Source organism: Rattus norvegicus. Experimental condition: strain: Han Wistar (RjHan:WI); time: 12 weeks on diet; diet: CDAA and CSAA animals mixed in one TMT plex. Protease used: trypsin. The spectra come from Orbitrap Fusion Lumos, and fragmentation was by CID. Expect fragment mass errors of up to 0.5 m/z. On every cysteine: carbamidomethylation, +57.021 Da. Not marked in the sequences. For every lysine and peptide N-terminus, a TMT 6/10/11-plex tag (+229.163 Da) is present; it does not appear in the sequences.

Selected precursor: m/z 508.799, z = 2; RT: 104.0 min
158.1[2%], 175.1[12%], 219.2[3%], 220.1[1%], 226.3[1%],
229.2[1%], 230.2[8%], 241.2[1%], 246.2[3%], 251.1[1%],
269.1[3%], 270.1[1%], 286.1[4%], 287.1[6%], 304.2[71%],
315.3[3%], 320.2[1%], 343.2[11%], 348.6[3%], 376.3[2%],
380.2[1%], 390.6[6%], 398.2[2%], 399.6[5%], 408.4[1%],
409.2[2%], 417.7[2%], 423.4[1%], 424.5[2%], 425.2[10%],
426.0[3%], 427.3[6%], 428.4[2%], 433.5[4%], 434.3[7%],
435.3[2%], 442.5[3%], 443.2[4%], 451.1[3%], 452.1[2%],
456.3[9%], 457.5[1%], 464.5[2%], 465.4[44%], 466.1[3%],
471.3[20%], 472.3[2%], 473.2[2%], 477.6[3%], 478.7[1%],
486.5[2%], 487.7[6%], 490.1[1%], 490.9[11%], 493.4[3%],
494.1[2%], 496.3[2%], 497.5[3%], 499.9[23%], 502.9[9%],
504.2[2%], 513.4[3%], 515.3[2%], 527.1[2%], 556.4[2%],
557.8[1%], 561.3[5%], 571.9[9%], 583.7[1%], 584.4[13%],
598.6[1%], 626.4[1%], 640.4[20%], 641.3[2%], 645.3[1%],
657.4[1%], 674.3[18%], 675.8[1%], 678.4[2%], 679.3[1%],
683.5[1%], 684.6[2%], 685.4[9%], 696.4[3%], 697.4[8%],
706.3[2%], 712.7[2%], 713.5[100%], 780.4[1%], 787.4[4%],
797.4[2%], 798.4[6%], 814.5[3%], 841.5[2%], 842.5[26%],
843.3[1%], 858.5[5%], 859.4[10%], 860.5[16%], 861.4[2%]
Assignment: LLGAEER
Confidence: secure, 98%
Modifications: only the fixed ones
Intensity explained: 49%
Bond coverage: 6 of 6
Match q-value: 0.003
Precursor neutral mass: 1015.583 Da
Matched peaks: y(1)-NH3 = 158.1, y(1) = 175.1, y(2)-H2O = 286.1, y(2)-NH3 = 287.1, y(2) = 304.2, a(1) = 315.3, b(1) = 343.2, b(2) = 456.3, b(2) 13C = 457.5, precursor-H2O²⁺ = 499.9, b(3) = 513.4, y(5) = 561.3, b(4) = 584.4, y(6) = 674.3, a(5) = 685.4, b(5) = 713.5, a(6) = 814.5, b(6) = 842.5, b(6) 13C = 843.3